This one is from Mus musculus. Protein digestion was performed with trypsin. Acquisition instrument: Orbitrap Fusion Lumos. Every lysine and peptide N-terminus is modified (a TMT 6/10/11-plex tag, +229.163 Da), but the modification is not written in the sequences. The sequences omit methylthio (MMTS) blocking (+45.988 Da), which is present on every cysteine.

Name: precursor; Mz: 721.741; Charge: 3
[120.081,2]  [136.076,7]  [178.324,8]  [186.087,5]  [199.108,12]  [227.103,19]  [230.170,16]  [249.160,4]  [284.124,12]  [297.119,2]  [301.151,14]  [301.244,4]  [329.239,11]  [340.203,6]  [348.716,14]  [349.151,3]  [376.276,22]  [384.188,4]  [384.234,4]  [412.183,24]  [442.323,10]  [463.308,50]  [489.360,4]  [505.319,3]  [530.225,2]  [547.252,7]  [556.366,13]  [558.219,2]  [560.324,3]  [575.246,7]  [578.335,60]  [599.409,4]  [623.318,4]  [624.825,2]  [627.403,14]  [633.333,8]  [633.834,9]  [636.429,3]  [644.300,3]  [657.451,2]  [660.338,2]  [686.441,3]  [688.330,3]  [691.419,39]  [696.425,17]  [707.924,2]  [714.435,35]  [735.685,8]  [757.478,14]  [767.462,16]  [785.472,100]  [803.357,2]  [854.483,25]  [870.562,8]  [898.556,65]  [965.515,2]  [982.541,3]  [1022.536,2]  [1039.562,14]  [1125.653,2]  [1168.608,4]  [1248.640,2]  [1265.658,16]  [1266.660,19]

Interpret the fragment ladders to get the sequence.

The precursor's neutral mass is 2162.201 Da, given m/z 721.741 and charge 3+.

y series, C-terminal residue first, counted from water plus a proton (19.018):
y1 376.276: +357.258 = K(+229.16)
y2 463.308: +87.032 = S
y3 578.335: +115.027 = D
y4 691.419: +113.084 = L/I
y5 854.483: +163.064 = Y
y6 982.541: +128.058 = Q
y7 1039.562: +57.021 = G
y8 1168.608: +129.046 = E
y9 1265.658: +97.050 = P
Last y ion to whole peptide (MH+): 897.55 = a gap, left open

Beginning at a proton (1.007), read the b ions from the N-terminus:
b1 329.239: +328.232 = V with the terminal +229.16
b2 442.323: +113.084 = L/I
b3 556.366: +114.043 = N
b4 627.403: +71.037 = A
b5 714.435: +87.032 = S
b6 785.472: +71.037 = A
b7 898.556: +113.084 = L/I

It matches VLNASAIPEGQYIDSK, which is 2162.199 Da by calculation. The ladders do not distinguish L from I.

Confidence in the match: confident, 99%
Ions assigned: 136.076 (imm(Y)) | 186.087 (internal NA) | 199.108 (internal PE-CO) | 227.103 (internal PE) | 230.170 (tag ion) | 284.124 (internal PEG) | 301.244 (a1) | 329.239 (b1) | 349.151 (internal GQY) | 376.276 (y1) | 412.183 (internal PEGQ) | 442.323 (b2) | 463.308 (y2) | 556.366 (b3) | 560.324 (y3-H2O) | 575.246 (internal PEGQY) | 578.335 (y3) | 599.409 (a4) | 624.825 (y9-NH3++) | 627.403 (b4) | 633.333 (y9++) | 633.834 (y9++ 13C) | 686.441 (a5) | 688.330 (internal PEGQYI) | 691.419 (y4) | 696.425 (b5-H2O) | 714.435 (b5) | 757.478 (a6) | 767.462 (b6-H2O) | 785.472 (b6) | 854.483 (y5) | 870.562 (a7) | 898.556 (b7) | 965.515 (y6-NH3) | 982.541 (y6) | 1022.536 (y7-NH3) | 1039.562 (y7) | 1168.608 (y8) | 1248.640 (y9-NH3) | 1265.658 (y9) | 1266.660 (y9 13C)